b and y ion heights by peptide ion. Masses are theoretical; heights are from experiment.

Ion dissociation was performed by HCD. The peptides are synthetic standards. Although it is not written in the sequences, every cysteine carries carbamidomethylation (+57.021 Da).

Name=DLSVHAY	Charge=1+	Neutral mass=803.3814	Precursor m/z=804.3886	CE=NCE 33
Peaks
[229.1183:12] "b2"
[253.1183:2] "y2"
[316.1503:26] "b3"
[390.1772:100] "y3"
[489.2456:11] "y4"
[552.2776:64] "b5"
[576.2776:7] "y5"
[623.3148:38] "b6"
[689.3617:5] "y6"

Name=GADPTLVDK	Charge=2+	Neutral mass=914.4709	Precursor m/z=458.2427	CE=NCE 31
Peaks
[129.0659:59] "b2"
[147.1128:14] "y1"
[244.0928:26] "b3"
[262.1397:25] "y2"
[336.7000:52] "y6 2+"
[361.2082:25] "y3"
[394.2134:4] "y7 2+"
[474.2922:22] "y4"
[575.3399:31] "y5"
[672.3926:100] "y6"
[787.4196:29] "y7"

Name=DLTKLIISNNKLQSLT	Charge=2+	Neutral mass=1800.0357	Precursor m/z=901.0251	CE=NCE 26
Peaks
[120.0655:2] "y1"
[229.1183:11] "b2"
[233.1496:4] "y2"
[320.1816:4] "y3"
[330.1660:19] "b3"
[448.2402:18] "y4"
[458.2609:23] "b4"
[561.3243:7] "y5"
[571.3450:66] "b5"
[620.8666:2] "b11 2+"
[677.4086:11] "b12 2+"
[684.4291:100] "b6"
[689.4192:8] "y6"
[736.4457:15] "y13 2+"
[741.4379:54] "b13 2+"
[784.9540:38] "b14 2+"
[786.9696:16] "y14 2+"
[797.5131:78] "b7"
[803.4622:7] "y7"
[841.4960:82] "b15 2+"
[843.5117:10] "y15 2+"
[884.5452:13] "b8"
[917.5051:14] "y8"
[998.5881:23] "b9"
[1004.5371:46] "y9"
[1112.6310:5] "b10"
[1117.6212:38] "y10"
[1230.7052:20] "y11"
[1240.7260:4] "b11"
[1343.7893:7] "y12"
[1353.8101:5] "b12"

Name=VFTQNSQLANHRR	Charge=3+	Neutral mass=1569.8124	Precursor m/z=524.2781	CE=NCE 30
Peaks
[175.1190:4] "y1"
[247.1441:10] "b2"
[348.1918:1] "b3"
[491.2705:6] "y8 2+"
[548.2919:18] "y9 2+"
[612.3212:19] "y10 2+"
[662.8451:100] "y11 2+"
[736.3793:26] "y12 2+"

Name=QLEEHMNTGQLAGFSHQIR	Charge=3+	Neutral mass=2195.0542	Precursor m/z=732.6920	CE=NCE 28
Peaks
[175.1190:12] "y1"
[242.1499:9] "b2"
[277.1639:5] "y4 2+"
[288.2030:2] "y2"
[320.6799:7] "y5 2+"
[371.1925:5] "b3"
[394.2141:9] "y6 2+"
[416.2616:7] "y3"
[422.7249:21] "y7 2+"
[458.2434:21] "y8 2+"
[514.7855:16] "y9 2+"
[520.7269:9] "b9 2+"
[553.3205:12] "y4"
[584.7562:30] "b10 2+"
[607.3254:2] "y11 2+"
[637.2940:2] "b5"
[640.3525:30] "y5"
[641.2982:9] "b11 2+"
[714.8707:9] "y13 2+"
[768.3345:2] "b6"
[780.3910:12] "y14 2+"
[787.4210:19] "y6"
[844.4424:100] "y7"
[848.9205:14] "y15 2+"
[882.3774:2] "b7"
[913.4418:7] "y16 2+"
[915.4796:72] "y8"
[977.9631:28] "y17 2+"
[1028.5636:21] "y9"
[1040.4465:9] "b9"
[1156.6222:2] "y10"
[1168.5051:12] "b10"

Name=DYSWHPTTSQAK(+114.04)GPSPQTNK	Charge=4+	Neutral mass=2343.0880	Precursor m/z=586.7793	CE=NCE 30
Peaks
[147.1128:6] "y1"
[261.1557:7] "y2"
[279.0975:15] "b2"
[294.1610:5] "y5 2+"
[362.2034:9] "y3"
[366.1296:2] "b3"
[386.2034:10] "y7 2+"
[414.7141:5] "y8 2+"
[490.2620:2] "y4"
[535.7831:13] "y9 2+"
[552.6165:2] "y15 3+"
[571.3016:9] "y10 2+"
[587.3148:100] "y5"
[598.3027:8] "y16 3+"
[674.3468:7] "y6"
[678.8469:3] "y12 2+"
[689.3398:18] "y18 3+"
[729.3708:2] "y13 2+"
[771.3995:37] "y7"
[828.4210:82] "y8"
[896.9504:3] "y16 2+"
[1070.5588:6] "y9"
[1141.5961:3] "y10"

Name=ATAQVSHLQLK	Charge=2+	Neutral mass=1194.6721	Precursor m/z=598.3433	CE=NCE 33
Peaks
[147.1128:27] "y1"
[173.0921:49] "b2"
[244.1292:3] "b3"
[260.1969:26] "y2"
[319.7029:2] "y5 2+"
[363.2189:4] "y6 2+"
[372.1878:22] "b4"
[388.2554:21] "y3"
[412.7531:6] "y7 2+"
[471.2562:6] "b5"
[476.7823:12] "y8 2+"
[501.3395:31] "y4"
[512.3009:39] "y9 2+"
[558.2882:1] "b6"
[562.8248:20] "y10 2+"
[638.3984:28] "y5"
[695.3471:7] "b7"
[725.4304:100] "y6"
[808.4312:13] "b8"
[824.4988:76] "y7"
[936.4897:19] "b9"
[952.5574:22] "y8"
[1023.5945:33] "y9"
[1049.5739:5] "b10"
[1124.6422:3] "y10"

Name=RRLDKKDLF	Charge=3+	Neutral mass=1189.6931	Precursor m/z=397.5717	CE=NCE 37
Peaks
[157.1084:10] "b2 2+"
[166.0863:73] "y1"
[213.6504:2] "b3 2+"
[271.1639:72] "b4 2+"
[279.1703:5] "y2"
[313.2095:7] "b2"
[335.2114:18] "b5 2+"
[399.2589:38] "b6 2+"
[439.7527:8] "y7 2+"
[456.7723:100] "b7 2+"
[513.3143:12] "b8 2+"
[541.3205:29] "b4"
[669.4155:10] "b5"

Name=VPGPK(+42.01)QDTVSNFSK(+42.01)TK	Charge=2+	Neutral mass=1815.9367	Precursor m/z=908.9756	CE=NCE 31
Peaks
[147.1128:3] "y1"
[197.1284:3] "b2"
[248.1605:10] "y2"
[254.1499:1] "b3"
[418.2660:6] "y3"
[505.2980:9] "y4"
[521.3082:3] "b5"
[649.3668:2] "b6"
[652.3665:5] "y5"
[656.8303:2] "b12 2+"
[764.3937:4] "b7"
[766.4094:5] "y6"
[782.4043:22] "y13 2+"
[810.9150:10] "y14 2+"
[853.4414:16] "y7"
[859.4414:100] "y15 2+"
[865.4414:6] "b8"
[952.5098:6] "y8"
[964.5098:4] "b9"
[1051.5419:2] "b10"
[1053.5575:10] "y9"
[1165.5848:2] "b11"
[1168.5845:13] "y10"
[1296.6431:10] "y11"
[1312.6532:2] "b12"
[1399.6852:2] "b13"
[1466.7485:3] "y12"
[1563.8013:1] "y13"
[1620.8228:9] "y14"

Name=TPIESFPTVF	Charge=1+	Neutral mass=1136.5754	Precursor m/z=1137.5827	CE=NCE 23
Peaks
[199.1077:2] "b2"
[312.1918:1] "b3"
[441.2344:12] "b4"
[463.2551:48] "y4"
[528.2664:14] "b5"
[610.3235:18] "y5"
[675.3348:93] "b6"
[697.3555:9] "y6"
[772.3876:5] "b7"
[826.3981:7] "y7"
[873.4352:13] "b8"
[939.4822:2] "y8"
[972.5037:100] "b9"
[1036.5350:2] "y9"

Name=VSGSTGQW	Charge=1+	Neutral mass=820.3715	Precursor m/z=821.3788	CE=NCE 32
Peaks
[187.1077:100] "b2"
[205.0972:93] "y1"
[331.1612:33] "b4"
[333.1557:86] "y2"
[390.1772:64] "y3"
[432.2089:55] "b5"
[489.2303:52] "b6"
[491.2249:50] "y4"
[617.2889:95] "b7"
[635.2784:71] "y6"